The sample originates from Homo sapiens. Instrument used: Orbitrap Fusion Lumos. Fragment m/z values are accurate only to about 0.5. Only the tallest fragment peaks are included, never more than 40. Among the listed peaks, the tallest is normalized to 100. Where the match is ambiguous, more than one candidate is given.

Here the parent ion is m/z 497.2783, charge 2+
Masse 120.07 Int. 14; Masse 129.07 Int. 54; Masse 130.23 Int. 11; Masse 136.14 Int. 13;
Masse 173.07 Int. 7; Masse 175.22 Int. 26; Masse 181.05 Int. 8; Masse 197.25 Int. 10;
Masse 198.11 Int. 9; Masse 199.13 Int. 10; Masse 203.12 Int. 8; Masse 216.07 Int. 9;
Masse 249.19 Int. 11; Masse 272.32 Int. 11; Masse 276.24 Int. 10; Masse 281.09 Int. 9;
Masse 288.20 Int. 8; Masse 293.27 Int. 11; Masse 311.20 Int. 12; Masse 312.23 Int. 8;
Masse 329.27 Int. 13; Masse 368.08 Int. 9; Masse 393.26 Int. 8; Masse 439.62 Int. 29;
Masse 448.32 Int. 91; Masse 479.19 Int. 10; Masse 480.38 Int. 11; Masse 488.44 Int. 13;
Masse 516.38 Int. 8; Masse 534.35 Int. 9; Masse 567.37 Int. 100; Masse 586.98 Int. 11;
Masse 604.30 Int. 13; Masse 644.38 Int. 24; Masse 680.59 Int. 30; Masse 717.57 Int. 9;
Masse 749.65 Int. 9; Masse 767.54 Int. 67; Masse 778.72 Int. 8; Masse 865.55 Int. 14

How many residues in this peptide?
The peptide is 8 residues long.

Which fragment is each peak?
* 175.22 = y1
* 199.13 = b2-NH3
* 216.07 = b2
* 288.20 = y2
* 311.20 = b3-H2O
* 329.27 = b3
* 448.32 = prec-H3PO4 2+
* 488.44 = prec-H2O 2+
* 567.37 = y5-H3PO4
* 680.59 = y6-H3PO4
* 767.54 = y7-H3PO4
* 778.72 = y6
* 865.55 = y7

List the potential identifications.
KSLPS[Phospho]LLR - 0.99

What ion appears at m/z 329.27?
At m/z 329.27 the ion is b3, which denotes the first 3 residues (KSL), charge 1+.

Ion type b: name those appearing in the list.
b2 and b3.

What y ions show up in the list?
y1, y2, y6 and y7.

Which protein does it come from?
C5a anaphylatoxin chemotactic receptor 1 (C5AR1, P21730), residues 313 to 320.